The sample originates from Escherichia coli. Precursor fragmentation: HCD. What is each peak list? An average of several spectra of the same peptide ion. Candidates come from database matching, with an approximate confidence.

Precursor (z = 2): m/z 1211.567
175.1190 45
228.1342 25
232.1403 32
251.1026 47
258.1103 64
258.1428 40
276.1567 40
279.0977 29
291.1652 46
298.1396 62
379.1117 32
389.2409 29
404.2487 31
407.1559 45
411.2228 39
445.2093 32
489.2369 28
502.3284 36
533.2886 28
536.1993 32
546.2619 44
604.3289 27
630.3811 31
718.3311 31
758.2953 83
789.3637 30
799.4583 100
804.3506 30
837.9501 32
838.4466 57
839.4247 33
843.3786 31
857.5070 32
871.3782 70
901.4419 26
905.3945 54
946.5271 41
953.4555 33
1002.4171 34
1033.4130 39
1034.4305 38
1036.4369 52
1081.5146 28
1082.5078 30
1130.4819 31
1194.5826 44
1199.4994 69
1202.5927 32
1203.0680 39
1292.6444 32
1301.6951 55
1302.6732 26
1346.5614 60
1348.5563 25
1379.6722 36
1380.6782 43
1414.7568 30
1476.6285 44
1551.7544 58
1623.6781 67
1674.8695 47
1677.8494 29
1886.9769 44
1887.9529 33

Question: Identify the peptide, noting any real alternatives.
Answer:
1) C[+57.0215]SMIEHIMQSMQFPAELIEK | confident

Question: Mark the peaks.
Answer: 258.14 (y2-18), 276.16 (y2), 298.14 (internal PAE), 379.11 (b3), 389.24 (y3), 411.22 (internal PAEL), 445.21 (internal FPAE), 502.33 (y4), 758.30 (b6), 799.46 (y7), 843.38 (a7), 871.38 (b7), 901.44 (y15^2+), 946.53 (y8), 1002.42 (b8), 1130.48 (b9), 1199.50 (b10-18), 1203.07 (precursor-17^2+), 1292.64 (y11), 1348.56 (b11), 1476.63 (b12), 1551.75 (y13), 1623.68 (b13)

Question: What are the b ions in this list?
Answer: b3, b6, b7, b8, b9, b11, b12 and b13.

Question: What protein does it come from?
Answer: Negative modulator of initiation of replication (seqA, P0AFY8), residues 157 to 176.

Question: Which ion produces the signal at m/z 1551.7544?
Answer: The identity of the m/z 1551.7544 peak is y13: the last 13 residues (MQSMQFPAELIEK), charge 1+.

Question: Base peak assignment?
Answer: For m/z 799.4583, the assignment is y7: the last 7 residues (PAELIEK), charge 1+.